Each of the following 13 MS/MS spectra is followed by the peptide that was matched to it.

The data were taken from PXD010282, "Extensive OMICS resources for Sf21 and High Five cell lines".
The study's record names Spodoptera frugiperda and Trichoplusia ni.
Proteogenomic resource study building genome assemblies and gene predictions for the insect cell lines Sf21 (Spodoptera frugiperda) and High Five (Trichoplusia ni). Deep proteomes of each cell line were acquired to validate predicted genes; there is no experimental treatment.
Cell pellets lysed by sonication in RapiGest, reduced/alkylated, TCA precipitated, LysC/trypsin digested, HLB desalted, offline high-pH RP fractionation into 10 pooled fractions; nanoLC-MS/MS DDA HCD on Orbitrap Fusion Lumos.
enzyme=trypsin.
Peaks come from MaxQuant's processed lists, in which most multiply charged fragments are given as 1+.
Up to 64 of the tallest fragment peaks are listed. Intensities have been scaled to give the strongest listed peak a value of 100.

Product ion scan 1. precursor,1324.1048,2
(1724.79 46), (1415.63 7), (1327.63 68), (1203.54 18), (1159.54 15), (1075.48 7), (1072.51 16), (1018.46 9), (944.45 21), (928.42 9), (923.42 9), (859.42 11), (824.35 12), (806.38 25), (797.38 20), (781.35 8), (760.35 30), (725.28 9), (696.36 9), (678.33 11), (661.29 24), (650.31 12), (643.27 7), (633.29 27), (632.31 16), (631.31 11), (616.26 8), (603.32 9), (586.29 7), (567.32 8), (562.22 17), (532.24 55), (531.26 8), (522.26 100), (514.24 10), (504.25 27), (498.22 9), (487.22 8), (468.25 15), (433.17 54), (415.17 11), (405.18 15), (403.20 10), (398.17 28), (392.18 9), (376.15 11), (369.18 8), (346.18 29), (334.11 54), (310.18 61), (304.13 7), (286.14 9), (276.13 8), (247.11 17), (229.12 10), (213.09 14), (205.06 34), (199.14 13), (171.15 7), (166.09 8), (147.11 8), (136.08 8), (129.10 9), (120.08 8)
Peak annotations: 120.08 [Imm-F], 129.10 [y1-H2O], 136.08 [Imm-Y], 147.11 [y1], 171.15 [a2], 199.14 [b2], 205.06 [M[Oxidation]G internal], 213.09 [DP internal], 229.12 [EV internal], 247.11 [VM[Oxidation] internal], 276.13 [FQ internal], 286.14 [GEV internal], 304.13 [VM[Oxidation]G internal], 310.18 [y2], 334.11 [M[Oxidation]GE internal], 346.18 [b3], 376.15 [PDY internal], 392.18 [VEY internal], 398.17 [PAND internal], 403.20 [b4], 433.17 [VM[Oxidation]GE internal], 468.25 [b5-CH4SO], 504.25 [y4-H2O], 514.24 [b5-H2O], 522.26 [y4], 531.26 [PASGAF internal], 532.24 [b5], 603.32 [a6], 631.31 [b6], 632.31 [y5-H2O], 633.29 [y5-NH3], 650.31 [y5], 696.36 [b7-CH4SO], 760.35 [b7], 797.38 [y6], 859.42 [b8-CH4SO], 923.42 [b8], 944.45 [y7], 1072.51 [y9], 1159.54 [y10], 1327.63 [y12], 1724.79 [y16]
Candidates, best first:
- VVM[Oxidation]GEVEYPANDPASGAFFQPDYK [confident]
Explained intensity: 80%

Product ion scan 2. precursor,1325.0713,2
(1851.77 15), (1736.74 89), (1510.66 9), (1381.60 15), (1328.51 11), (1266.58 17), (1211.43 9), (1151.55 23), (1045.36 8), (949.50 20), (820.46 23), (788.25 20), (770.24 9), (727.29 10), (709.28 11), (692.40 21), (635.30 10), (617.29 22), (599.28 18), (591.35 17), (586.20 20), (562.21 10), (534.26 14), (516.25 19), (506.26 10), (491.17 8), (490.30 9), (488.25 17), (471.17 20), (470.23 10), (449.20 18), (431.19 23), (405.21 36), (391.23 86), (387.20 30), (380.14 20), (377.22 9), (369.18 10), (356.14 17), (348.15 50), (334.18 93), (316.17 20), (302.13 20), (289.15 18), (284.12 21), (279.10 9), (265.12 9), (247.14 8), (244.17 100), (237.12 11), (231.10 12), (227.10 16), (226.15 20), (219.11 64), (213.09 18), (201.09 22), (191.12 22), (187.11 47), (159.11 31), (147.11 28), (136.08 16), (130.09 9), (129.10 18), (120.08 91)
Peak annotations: 120.08 [Imm-F], 129.10 [y1-H2O], 130.09 [y1-NH3], 136.08 [Imm-Y], 147.11 [y1], 159.11 [a2], 187.11 [b2], 191.12 [FA-CO internal], 201.09 [AE internal], 213.09 [DP internal], 219.11 [FA internal], 226.15 [y2-H2O], 227.10 [PE internal], 231.10 [ET internal], 237.12 [TY-CO internal], 244.17 [y2], 247.14 [VF internal], 265.12 [TY internal], 279.10 [YD internal], 284.12 [AET-H2O internal], 302.13 [AET internal], 316.17 [b3-H2O], 334.18 [b3], 348.15 [FAE internal], 356.14 [PEE internal], 377.22 [a4], 380.14 [TYD internal], 387.20 [b4-H2O], 391.23 [y3], 405.21 [b4], 449.20 [FAET internal], 471.17 [DPEE internal], 490.30 [y4], 506.26 [a5], 516.25 [b5-H2O], 534.26 [b5], 586.20 [PEEDD internal], 591.35 [y5], 617.29 [b6-H2O], 635.30 [b6], 692.40 [y6], 820.46 [y8], 949.50 [y9], 1151.55 [y11], 1266.58 [y12], 1381.60 [y13], 1510.66 [y14], 1736.74 [y16], 1851.77 [y17]
Candidates, best first:
- SVFAETYDPEEDDSDEGATTVFPK [confident]
Explained intensity: 88% | Protein: cAMP-dependent protein kinase type II regulatory subunit (LOC118266314, A0A2H1V1E6)

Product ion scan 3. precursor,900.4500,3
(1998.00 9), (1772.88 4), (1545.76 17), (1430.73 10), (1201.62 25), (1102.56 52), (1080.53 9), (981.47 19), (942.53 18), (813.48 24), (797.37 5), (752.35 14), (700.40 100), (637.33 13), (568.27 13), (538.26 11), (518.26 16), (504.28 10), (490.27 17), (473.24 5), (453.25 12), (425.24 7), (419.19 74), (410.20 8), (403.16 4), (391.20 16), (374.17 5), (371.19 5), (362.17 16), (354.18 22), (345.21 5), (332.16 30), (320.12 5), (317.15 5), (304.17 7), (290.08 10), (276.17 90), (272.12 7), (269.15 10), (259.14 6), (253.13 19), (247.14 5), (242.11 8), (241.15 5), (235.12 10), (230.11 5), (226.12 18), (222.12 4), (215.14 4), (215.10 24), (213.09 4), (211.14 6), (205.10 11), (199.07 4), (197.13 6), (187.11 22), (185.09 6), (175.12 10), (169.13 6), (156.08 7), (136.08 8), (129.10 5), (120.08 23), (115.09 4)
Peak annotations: 120.08 [Imm-F], 169.13 [VP-CO internal], 175.12 [y1], 185.09 [PS internal], 187.11 [a2], 197.13 [VP internal], 205.10 [FG internal], 211.14 [LP internal], 215.10 [b2], 226.12 [PQ internal], 230.11 [TQ internal], 247.14 [VF internal], 259.14 [y2-NH3], 276.17 [y2], 290.08 [C[Carbamidomethyl]E internal], 304.17 [VFG internal], 354.18 [PQQ internal], 362.17 [b3], 374.17 [y3-NH3], 391.20 [y3], 403.16 [C[Carbamidomethyl]EL internal], 410.20 [PSPQ internal], 419.19 [b4], 453.25 [PQQV internal], 490.27 [a5], 504.28 [y4], 518.26 [b5], 538.26 [PSPQQ internal], 568.27 [PQQVD internal], 637.33 [PSPQQV internal], 700.40 [y6], 813.48 [y7], 942.53 [y8], 1102.56 [y9], 1201.62 [y10], 1430.73 [y12], 1545.76 [y13], 1772.88 [y15], 1998.00 [y17]
Candidates, best first:
- DVFGVPSPQQVDTQVC[Carbamidomethyl]ELPVLDTR [confident]
Explained intensity: 78%

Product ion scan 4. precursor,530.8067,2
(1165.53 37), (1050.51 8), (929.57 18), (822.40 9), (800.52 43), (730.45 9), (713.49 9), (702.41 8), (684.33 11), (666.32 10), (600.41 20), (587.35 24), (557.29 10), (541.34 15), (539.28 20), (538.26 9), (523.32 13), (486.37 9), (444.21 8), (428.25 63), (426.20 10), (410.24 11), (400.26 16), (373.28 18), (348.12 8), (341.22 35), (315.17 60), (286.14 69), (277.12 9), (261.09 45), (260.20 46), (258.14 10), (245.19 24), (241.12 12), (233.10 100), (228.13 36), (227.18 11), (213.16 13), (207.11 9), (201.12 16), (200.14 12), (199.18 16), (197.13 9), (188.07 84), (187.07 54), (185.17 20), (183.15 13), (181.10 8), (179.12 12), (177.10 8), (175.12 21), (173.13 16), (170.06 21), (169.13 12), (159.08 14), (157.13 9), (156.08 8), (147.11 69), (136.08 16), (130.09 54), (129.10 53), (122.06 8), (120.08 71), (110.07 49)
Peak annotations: 129.10 [y1-H2O], 130.09 [y1-NH3], 147.11 [y1], 233.10 [a2], 260.20 [y2], 261.09 [b2], 315.17 [SIN internal], 341.22 [INL internal], 348.12 [b3], 373.28 [y3], 428.25 [SINL internal], 444.21 [ESIN internal], 486.37 [y4], 600.41 [y5], 713.49 [y6], 800.52 [y7], 929.57 [y8]
Candidates, best first:
- MESINLIIK [confident]
Explained intensity: 42%

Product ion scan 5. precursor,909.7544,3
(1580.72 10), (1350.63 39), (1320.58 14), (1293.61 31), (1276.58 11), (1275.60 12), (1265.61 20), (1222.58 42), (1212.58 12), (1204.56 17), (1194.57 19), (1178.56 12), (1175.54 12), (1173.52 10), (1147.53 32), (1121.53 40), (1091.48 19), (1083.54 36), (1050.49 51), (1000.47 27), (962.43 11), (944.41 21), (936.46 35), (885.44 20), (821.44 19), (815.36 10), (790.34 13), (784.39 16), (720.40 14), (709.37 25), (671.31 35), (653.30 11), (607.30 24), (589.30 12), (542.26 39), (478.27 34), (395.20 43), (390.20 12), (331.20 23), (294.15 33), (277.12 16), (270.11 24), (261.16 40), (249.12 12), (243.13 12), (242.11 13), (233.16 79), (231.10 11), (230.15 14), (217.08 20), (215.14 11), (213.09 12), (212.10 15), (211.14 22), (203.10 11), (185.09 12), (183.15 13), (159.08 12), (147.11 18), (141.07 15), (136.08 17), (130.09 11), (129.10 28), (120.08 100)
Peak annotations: 120.08 [Imm-F], 129.10 [y1-H2O], 130.09 [y1-NH3], 136.08 [Imm-Y], 141.07 [GT-H2O internal], 147.11 [y1], 159.08 [GT internal], 203.10 [TE-CO internal], 213.09 [TE-H2O internal], 215.14 [TL internal], 217.08 [DT internal], 230.15 [y2-CH4SO], 231.10 [TE internal], 233.16 [a2], 243.13 [LE internal], 249.12 [FT internal], 261.16 [b2], 277.12 [FE internal], 294.15 [y2], 331.20 [y3-CH4SO], 390.20 [b3], 395.20 [y3], 478.27 [y4-CH4SO], 542.26 [y4], 653.30 [y5-H2O], 671.31 [y5], 709.37 [b5], 720.40 [y6-CH4SO], 784.39 [y6], 821.44 [y7-CH4SO], 885.44 [y7], 936.46 [y8-CH4SO], 1000.47 [y8], 1050.49 [b8], 1083.54 [y9-CH4SO], 1121.53 [b9], 1147.53 [y9], 1194.57 [a10], 1204.56 [b10-H2O], 1212.58 [y10-CH4SO], 1222.58 [b10], 1265.61 [a11], 1275.60 [b11-H2O], 1276.58 [y10], 1293.61 [b11], 1350.63 [b12], 1580.72 [b14]
Candidates, best first:
- LFEYRPEDATAGTEFDTLEFTM[Oxidation]K [confident]
Explained intensity: 82% | Protein: DNA-directed RNA polymerases I and III subunit RPAC1 (LOC118275900, A0A9R0DE77)

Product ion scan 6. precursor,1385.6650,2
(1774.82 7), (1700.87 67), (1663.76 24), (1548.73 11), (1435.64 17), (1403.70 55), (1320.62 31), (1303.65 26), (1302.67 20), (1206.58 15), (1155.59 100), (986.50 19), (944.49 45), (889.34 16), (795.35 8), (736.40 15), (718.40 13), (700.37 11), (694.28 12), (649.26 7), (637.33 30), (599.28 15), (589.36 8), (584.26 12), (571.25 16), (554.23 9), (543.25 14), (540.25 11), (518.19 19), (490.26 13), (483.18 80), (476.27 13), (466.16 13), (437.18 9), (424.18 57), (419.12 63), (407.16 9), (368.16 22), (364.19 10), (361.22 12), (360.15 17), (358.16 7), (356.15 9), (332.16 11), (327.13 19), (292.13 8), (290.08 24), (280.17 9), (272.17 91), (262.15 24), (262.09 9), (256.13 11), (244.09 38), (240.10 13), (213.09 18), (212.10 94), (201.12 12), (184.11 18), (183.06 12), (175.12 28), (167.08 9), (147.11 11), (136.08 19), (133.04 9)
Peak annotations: 147.11 [y1], 240.10 [b2-NH3], 327.13 [DPN internal], 356.15 [PEE internal], 358.16 [ELD internal], 360.15 [PDF internal], 368.16 [b3-NH3], 424.18 [DPNP internal], 476.27 [y4], 483.18 [b4-NH3], 571.25 [PNPDF internal], 584.26 [PEELD internal], 589.36 [y5], 694.28 [b6-NH3], 718.40 [y6], 944.49 [y8], 1155.59 [y10], 1302.67 [y11], 1403.70 [y12], 1700.87 [y15]
Candidates, best first:
- QQQDPNPDFPTVTFPNPEELDTLK [probable]
Explained intensity: 40%

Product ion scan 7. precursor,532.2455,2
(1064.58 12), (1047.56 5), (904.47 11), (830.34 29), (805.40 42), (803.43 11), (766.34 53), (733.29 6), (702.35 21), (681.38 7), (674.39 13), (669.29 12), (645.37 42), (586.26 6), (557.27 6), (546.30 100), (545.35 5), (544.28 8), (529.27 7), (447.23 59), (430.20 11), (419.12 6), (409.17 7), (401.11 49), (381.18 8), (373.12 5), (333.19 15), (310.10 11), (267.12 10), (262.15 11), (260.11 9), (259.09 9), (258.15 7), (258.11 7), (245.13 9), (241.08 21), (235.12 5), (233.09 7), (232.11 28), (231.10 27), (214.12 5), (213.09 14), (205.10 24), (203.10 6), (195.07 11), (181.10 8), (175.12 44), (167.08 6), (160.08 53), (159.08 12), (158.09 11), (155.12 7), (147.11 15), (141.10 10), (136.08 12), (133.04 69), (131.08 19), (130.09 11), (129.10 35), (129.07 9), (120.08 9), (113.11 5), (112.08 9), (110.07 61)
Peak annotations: 133.04 [Imm-C(cam)], 158.09 [y1-NH3], 175.12 [y1], 231.10 [a2], 241.08 [b2-H2O], 245.13 [y2-NH3], 259.09 [b2], 262.15 [y2], 333.19 [y3], 401.11 [b3-H2O], 419.12 [b3], 430.20 [y4-NH3], 447.23 [y4], 529.27 [y5-NH3], 546.30 [y5], 645.37 [y6], 805.40 [y7]
Candidates, best first:
- EEC[Carbamidomethyl]VVNASR [confident]
Explained intensity: 45%

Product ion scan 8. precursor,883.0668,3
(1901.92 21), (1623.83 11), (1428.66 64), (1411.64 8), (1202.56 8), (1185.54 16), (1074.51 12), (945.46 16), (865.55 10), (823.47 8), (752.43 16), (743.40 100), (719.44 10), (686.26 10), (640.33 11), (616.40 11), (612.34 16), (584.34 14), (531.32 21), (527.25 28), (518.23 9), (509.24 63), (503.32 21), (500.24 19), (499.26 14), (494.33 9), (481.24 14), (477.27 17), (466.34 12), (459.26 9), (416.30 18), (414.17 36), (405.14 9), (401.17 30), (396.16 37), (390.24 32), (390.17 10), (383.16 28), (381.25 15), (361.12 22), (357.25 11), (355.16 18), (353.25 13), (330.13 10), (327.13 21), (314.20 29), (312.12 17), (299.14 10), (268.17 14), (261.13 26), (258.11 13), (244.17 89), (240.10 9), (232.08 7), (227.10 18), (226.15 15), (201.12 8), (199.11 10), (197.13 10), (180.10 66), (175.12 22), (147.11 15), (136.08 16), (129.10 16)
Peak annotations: 175.12 [y1], 197.13 [b2-CH4SO], 261.13 [b2], 355.16 [PEQ internal], 361.12 [C[Carbamidomethyl]AE internal], 390.17 [b3], 405.14 [M[Oxidation]EQ internal], 416.30 [y3], 518.23 [b4], 531.32 [y4], 686.26 [PEQESD internal], 743.40 [y6], 945.46 [y8], 1074.51 [y9], 1185.54 [y10-NH3], 1202.56 [y10], 1411.64 [y12-NH3], 1428.66 [y12]
Candidates, best first:
- LM[Oxidation]EQVC[Carbamidomethyl]AELEPEQESDPDDIKR [confident]
Explained intensity: 30%

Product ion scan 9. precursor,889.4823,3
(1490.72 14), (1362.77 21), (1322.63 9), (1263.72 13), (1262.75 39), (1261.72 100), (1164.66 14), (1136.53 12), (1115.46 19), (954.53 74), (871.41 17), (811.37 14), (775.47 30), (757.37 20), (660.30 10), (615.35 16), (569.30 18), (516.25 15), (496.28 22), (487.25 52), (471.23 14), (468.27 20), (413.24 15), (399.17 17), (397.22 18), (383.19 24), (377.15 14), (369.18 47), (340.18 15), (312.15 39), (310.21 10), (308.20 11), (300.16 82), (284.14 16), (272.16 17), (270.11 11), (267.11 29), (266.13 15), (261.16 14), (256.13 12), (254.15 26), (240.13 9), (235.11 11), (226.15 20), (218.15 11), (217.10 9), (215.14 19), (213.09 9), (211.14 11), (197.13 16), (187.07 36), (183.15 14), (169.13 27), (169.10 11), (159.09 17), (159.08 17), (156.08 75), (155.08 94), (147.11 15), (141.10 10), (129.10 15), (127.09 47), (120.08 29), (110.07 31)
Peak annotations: 129.10 [y1-H2O], 147.11 [y1], 159.08 [a2], 187.07 [b2], 261.16 [y2], 272.16 [a3], 300.16 [b3], 308.20 [PPI internal], 377.15 [TGAM[Oxidation] internal], 413.24 [b4], 487.25 [y4], 496.28 [b5-H2O], 615.35 [y5], 954.53 [y8], 1164.66 [y10], 1261.72 [y11], 1362.77 [y12]
Candidates, best first:
- DAILTITGAM[Oxidation]STLTPPIPLEKPENK [probable]
Explained intensity: 34%

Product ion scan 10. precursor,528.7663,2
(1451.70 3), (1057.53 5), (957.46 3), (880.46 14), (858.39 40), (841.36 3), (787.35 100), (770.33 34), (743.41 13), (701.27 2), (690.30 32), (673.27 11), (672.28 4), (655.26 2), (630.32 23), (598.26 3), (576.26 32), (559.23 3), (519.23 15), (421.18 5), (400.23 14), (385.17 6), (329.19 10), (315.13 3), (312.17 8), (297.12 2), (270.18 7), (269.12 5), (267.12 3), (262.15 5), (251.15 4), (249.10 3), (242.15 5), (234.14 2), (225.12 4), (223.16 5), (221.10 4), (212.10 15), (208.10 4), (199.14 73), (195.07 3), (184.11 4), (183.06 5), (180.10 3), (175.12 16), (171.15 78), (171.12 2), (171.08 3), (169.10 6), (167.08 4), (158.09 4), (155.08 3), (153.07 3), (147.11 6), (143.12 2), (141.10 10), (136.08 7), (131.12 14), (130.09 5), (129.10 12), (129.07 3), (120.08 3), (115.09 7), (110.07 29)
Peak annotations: 141.10 [AP-CO internal], 155.08 [GP internal], 158.09 [y1-NH3], 169.10 [AP internal], 171.15 [a2], 175.12 [y1], 184.11 [PN-CO internal], 199.14 [b2], 212.10 [PN internal], 262.15 [y2], 269.12 [PNG internal], 270.18 [b3], 385.17 [y7-H2O^2+], 421.18 [y8-NH3^2+], 519.23 [y4], 559.23 [y5-NH3], 576.26 [y5], 673.27 [y6-NH3], 690.30 [y6], 770.33 [y7-NH3], 787.35 [y7], 841.36 [y8-NH3], 858.39 [y8], 957.46 [y9]
Candidates, best first:
- VVAPNGPC[Carbamidomethyl]SR [confident]
Explained intensity: 67%

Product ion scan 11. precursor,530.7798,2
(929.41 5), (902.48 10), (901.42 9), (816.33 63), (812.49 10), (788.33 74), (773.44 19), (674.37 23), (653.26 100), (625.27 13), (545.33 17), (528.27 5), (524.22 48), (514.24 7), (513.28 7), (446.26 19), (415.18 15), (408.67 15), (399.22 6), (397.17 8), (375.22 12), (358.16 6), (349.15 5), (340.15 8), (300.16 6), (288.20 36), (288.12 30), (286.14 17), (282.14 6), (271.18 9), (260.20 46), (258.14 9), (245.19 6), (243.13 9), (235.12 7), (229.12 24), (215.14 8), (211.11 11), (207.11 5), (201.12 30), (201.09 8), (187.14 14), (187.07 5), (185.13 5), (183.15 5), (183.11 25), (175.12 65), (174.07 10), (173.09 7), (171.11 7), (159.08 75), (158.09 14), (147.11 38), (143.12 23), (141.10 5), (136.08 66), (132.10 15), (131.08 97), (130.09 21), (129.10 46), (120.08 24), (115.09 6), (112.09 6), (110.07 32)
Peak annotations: 129.10 [y1-H2O], 130.09 [y1-NH3], 131.08 [a2], 147.11 [y1], 159.08 [b2], 260.20 [y2], 282.14 [AEV-H2O internal], 286.14 [VAD internal], 288.12 [b3], 300.16 [AEV internal], 340.15 [EVE-H2O internal], 358.16 [EVE internal], 375.22 [y3], 399.22 [VEVA internal], 415.18 [EVAD internal], 446.26 [y4], 545.33 [y5], 674.37 [y6], 773.44 [y7], 902.48 [y8]
Candidates, best first:
- SAEVEVADIK [confident]
Explained intensity: 37%

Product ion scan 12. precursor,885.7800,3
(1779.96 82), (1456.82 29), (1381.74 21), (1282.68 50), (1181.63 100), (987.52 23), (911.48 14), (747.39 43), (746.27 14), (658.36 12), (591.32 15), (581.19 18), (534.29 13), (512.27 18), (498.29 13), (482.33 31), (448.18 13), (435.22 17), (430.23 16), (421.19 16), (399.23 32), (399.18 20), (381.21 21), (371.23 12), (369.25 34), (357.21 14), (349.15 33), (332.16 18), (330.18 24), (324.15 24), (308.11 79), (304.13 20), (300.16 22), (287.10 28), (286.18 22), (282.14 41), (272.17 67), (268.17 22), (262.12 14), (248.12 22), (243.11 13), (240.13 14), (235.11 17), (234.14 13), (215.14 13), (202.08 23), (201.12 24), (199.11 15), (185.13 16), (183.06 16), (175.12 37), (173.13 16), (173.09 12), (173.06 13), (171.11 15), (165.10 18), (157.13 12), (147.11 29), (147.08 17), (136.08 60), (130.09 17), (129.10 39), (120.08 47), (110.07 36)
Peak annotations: 110.07 [Imm-H], 120.08 [Imm-F], 129.10 [y1-H2O], 130.09 [y1-NH3], 147.11 [y1], 173.06 [b2], 234.14 [y2], 282.14 [PTT-H2O internal], 287.10 [b3], 300.16 [PTT internal], 349.15 [SNF internal], 435.22 [y4], 498.29 [PTTVV internal], 534.29 [y5], 591.32 [y11^2+], 746.27 [b7-NH3], 747.39 [y7], 1181.63 [y11], 1282.68 [y12], 1381.74 [y13], 1779.96 [y17]
Candidates, best first:
- DGNQSNFIPTTVVTPSHINVVNSSK [probable]
Explained intensity: 41% | Protein: CCR4-NOT transcription complex subunit 4 (LOC118280612, A0A9R0ERX3)

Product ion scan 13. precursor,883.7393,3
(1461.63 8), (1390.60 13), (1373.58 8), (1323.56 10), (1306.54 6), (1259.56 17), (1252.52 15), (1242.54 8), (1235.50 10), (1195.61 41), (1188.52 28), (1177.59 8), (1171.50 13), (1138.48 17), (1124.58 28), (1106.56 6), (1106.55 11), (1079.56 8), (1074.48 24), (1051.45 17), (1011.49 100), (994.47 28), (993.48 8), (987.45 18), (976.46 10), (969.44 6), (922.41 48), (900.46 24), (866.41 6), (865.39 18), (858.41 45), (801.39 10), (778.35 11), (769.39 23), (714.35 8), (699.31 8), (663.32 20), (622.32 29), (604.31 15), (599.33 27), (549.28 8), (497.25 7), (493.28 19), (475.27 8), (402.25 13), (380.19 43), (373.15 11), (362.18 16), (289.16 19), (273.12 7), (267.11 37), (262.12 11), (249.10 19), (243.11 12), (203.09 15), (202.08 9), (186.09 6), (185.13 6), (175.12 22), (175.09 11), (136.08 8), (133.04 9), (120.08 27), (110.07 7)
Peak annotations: 110.07 [Imm-H], 120.08 [Imm-F], 175.09 [AM-CO internal], 175.12 [y1], 185.13 [LA internal], 186.09 [AN internal], 202.08 [NS internal], 203.09 [AM internal], 243.11 [NQ internal], 249.10 [b2-H2O], 262.12 [FN internal], 267.11 [b2], 273.12 [ANS internal], 289.16 [y2], 362.18 [b3-H2O], 380.19 [b3], 402.25 [y3], 475.27 [b4-H2O], 493.28 [b4], 497.25 [b8-H2O^2+], 549.28 [y4], 599.33 [y5-CH4SO], 604.31 [b5-H2O], 622.32 [b5], 663.32 [y5], 714.35 [y6-CH4SO], 769.39 [b6], 778.35 [y6], 801.39 [y7-CH4SO], 858.41 [y8-CH4SO], 866.41 [b7-NH3], 922.41 [y8], 987.45 [y9-CH4SO], 993.48 [b8-H2O], 994.47 [b8-NH3], 1011.49 [b8], 1051.45 [y9], 1074.48 [y10-CH4SO], 1106.56 [b9-H2O], 1124.58 [b9], 1138.48 [y10], 1177.59 [b10-H2O], 1188.52 [y11-CH4SO], 1195.61 [b10], 1235.50 [y11-NH3], 1252.52 [y11], 1259.56 [y12-CH4SO], 1306.54 [y12-NH3], 1323.56 [y12], 1390.60 [y13-CH4SO], 1461.63 [y14-CH4SO]
Candidates, best first:
- EHLIEFNQLAMANSEGSDNM[Oxidation]LNR [confident]
Explained intensity: 87%